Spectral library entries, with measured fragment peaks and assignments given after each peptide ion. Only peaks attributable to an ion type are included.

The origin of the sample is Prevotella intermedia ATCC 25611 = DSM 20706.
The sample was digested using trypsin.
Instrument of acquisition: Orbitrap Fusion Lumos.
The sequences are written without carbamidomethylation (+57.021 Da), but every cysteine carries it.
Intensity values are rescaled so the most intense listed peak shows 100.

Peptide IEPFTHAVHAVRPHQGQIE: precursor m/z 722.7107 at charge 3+
110.07 18 immonium H
120.08 10 immonium F
148.06 15 y1+
215.14 92 a2+
243.13 55 b2+
261.14 26 y2+
308.17 6 int. HAV
310.15 7 int. THA
314.15 7 int. QGQ
346.18 15 int. PFT
409.22 7 int. THAV
483.23 10 int. PFTH
554.27 25 int. PFTHA
636.33 22 y11++
642.00 38 y17+++
653.34 28 int. PFTHAV
789.92 24 y14++
808.39 11 y7+
831.93 14 y15-NH3++
840.44 40 y15++
905.46 6 y16-NH3++
913.97 19 y16++
914.47 23 y16++ iso1
946.48 6 y8-H2O+
953.49 23 b17++
962.50 100 y17++
1018.51 9 y18-NH3++
1027.02 6 y18++
1063.56 13 y9+
1134.60 30 y10+
1271.66 47 y11+
1370.73 22 y12+
1441.77 16 y13+
Assignment confidence: near certain

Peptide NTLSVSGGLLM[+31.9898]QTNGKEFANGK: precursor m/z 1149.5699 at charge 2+
129.10 12 y1-H2O+
147.11 11 y1+
188.10 31 a2+
198.09 24 b2-H2O+
204.13 25 y2+
216.10 100 b2+
227.18 8 int. LL
284.16 12 int. TLS-H2O
301.15 14 y3-NH3+
301.19 19 a3+
302.17 7 int. TLS
311.17 35 b3-H2O+
312.16 8 b3-NH3+
315.17 14 int. GKE
318.18 40 y3+
329.18 50 b3+
389.21 33 y4+
398.20 98 b4-H2O+
416.21 40 b4+
497.27 27 b5-H2O+
536.28 36 y5+
647.32 9 y6-H2O+
665.33 31 y6+
699.33 9 b8-NH3+
735.36 11 y13++
793.42 15 y7+
811.43 8 b9-H2O+
820.40 39 y15++
833.42 7 y8-NH3+
848.92 16 y16++
850.44 32 y8+
892.44 13 y17++
947.46 10 y9-NH3+
964.49 19 y9+
985.49 14 y19++
1048.50 11 y10-NH3+
1065.53 26 y10+
1176.57 16 y11-NH3+
1193.59 10 y11+
1338.61 10 y12-H2O+
1339.60 29 y12-NH3+
1356.62 39 y12+
1452.69 16 y13-NH3+
1469.71 41 y13+
1582.78 7 y14+
1639.82 17 y15+
1679.82 14 y16-NH3+
1696.84 35 y16+
1766.84 25 y17-NH3+
1783.87 61 y17+
1865.91 7 y18-NH3+
1882.93 15 y18+
1969.97 21 y19+
Assignment confidence: very likely